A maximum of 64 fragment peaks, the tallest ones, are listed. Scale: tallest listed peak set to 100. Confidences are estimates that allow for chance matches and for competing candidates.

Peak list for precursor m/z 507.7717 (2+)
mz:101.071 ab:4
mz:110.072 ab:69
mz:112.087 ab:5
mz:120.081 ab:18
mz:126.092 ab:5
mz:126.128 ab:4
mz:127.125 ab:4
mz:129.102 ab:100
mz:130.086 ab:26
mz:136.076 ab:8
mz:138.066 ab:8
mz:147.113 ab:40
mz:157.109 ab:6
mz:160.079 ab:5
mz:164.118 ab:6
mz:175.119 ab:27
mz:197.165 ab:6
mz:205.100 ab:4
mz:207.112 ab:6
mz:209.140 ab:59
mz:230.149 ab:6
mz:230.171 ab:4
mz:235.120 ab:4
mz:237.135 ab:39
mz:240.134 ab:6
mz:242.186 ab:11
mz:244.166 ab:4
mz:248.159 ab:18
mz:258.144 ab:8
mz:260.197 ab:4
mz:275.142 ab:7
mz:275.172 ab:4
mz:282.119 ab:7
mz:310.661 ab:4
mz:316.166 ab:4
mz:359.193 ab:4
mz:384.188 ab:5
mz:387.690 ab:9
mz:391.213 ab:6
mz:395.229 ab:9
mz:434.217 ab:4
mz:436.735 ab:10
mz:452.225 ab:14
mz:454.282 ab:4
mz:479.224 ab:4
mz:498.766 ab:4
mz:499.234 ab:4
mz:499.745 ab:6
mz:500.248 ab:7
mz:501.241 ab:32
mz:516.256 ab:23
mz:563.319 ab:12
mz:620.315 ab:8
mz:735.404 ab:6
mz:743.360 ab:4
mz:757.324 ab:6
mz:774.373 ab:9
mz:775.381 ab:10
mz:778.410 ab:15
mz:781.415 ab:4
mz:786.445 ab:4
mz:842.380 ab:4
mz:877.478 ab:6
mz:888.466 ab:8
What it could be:
  HVTNPAFTK: 99%
Mods: none; Formula: C46H71N13O13; Calculated mass: 1013.5294 Da; Explained intensity: 60%; Bond coverage: 7 of 8; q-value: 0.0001; Stretches of unproven order: T3-N4
Peak assignments: 110.072: immonium H, 120.081: immonium F, 129.102: y1-H2O, 130.086: y1-NH3, 147.113: y1, 209.140: a2, 230.149: y2-H2O, 237.135: b2, 248.159: y2, 275.142: b5²⁺, 310.661: b6²⁺, 316.166: internal-PAF, 384.188: internal-TNPA, 395.229: y3, 434.217: b4-H2O, 452.225: b4, 498.766: prec-H2O²⁺, 563.319: y5, 620.315: b6, 778.410: y7, 877.478: y8

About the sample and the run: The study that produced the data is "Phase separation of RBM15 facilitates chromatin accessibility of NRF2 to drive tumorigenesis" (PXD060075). organism=Homo sapiens. Recorded for this sample: extract: immunoprecipitate, in-gel digest. The digestion used trypsin. Acquired on Q Exactive with HCD.